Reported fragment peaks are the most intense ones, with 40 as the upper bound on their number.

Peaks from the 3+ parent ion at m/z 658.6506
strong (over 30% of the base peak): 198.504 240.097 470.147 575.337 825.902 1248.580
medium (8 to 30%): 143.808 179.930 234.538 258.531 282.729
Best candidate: [Gln->pyro-Glu]-QQDDLVDEVNM[Oxidation]ILDISK (0.60)
Precursor neutral mass: 1972.930 Da
Fragment annotation: {"575.337": "y5", "240.097": "b2", "470.147": "b4"}

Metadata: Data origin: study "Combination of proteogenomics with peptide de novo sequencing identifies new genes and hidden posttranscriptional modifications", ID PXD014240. Source species: Sordaria macrospora. The sample: strain: R19027 (wild type); genotype: wild type; genome: PRJNA391581; material: mycelium; time: 7 days; medium: BMM liquid medium; method: trypsin digestion, pH 8. Proteolysis: trypsin.